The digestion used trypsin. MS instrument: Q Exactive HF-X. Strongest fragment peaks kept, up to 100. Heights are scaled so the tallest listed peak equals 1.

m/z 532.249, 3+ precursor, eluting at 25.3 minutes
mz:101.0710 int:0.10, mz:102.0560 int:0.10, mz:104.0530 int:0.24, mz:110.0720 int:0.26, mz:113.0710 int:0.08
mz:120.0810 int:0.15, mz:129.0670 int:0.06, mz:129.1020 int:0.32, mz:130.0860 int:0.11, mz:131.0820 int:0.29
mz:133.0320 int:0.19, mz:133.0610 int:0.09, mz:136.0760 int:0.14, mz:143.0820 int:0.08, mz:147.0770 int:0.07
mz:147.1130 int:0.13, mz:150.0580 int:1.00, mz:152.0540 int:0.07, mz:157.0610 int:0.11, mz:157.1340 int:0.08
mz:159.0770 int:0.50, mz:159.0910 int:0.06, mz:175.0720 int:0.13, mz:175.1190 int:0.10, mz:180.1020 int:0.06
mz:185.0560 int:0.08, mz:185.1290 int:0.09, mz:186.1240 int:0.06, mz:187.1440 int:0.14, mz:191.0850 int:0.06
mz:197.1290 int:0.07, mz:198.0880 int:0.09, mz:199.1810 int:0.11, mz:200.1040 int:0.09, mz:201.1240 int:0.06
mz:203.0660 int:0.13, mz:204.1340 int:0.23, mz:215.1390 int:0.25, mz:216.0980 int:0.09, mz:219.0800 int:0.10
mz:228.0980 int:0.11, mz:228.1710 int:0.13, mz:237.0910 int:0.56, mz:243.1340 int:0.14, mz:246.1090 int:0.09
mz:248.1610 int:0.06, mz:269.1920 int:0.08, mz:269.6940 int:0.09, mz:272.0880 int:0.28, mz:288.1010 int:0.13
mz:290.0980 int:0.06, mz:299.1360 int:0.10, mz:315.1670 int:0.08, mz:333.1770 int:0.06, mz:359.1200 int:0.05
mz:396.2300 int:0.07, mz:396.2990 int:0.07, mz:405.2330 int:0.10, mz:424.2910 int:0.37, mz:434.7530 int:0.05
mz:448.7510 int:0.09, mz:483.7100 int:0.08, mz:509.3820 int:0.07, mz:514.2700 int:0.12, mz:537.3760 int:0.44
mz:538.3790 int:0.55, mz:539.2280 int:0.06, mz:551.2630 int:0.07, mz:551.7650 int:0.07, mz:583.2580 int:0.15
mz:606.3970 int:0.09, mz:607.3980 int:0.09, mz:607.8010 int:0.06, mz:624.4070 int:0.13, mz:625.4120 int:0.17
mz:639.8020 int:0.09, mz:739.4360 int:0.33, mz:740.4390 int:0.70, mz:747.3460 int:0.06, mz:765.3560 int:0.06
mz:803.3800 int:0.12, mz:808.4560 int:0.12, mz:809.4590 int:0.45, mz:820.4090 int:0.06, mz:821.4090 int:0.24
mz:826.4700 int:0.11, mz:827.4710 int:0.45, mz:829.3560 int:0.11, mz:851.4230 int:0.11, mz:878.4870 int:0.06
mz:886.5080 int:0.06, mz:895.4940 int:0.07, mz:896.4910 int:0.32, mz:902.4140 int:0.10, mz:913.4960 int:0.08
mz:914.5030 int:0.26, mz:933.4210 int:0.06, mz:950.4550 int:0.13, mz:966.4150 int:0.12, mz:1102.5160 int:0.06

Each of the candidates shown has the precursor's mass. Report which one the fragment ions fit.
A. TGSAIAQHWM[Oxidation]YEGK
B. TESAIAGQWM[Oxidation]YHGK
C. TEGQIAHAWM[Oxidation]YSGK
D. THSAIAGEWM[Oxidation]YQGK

A, sequence TGSAIAQHWM[Oxidation]YEGK.

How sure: fairly high
Fragment ions: 101.07 = imm. Q | 102.06 = imm. E | 104.05 = imm. M | 110.07 = imm. H | 129.10 = y_1-H2O | 130.09 = y_1-NH3 | 131.08 = a_2 | 136.08 = imm. Y | 147.11 = y_1 | 159.08 = b_2 | 159.09 = imm. W | 186.12 = y_2-H2O | 204.13 = y_2 | 228.10 = b_3-H2O | 246.11 = b_3 | 299.14 = b_4-H2O | 315.17 = y_3-H2O | 333.18 = y_3 | 483.71 = y_7^2+ | 539.23 = y_8-NH3^2+ | 551.26 = y_9-CH4SO^2+ | 551.77 = y_9-CH4SO^2+ iso1 | 583.26 = y_9^2+ | 607.80 = y_10-CH4SO^2+ | 639.80 = y_10^2+ | 747.35 = y_13^2+ | 765.36 = y_6-CH4SO | 829.36 = y_6 | 902.41 = y_7-CH4SO | 966.42 = y_7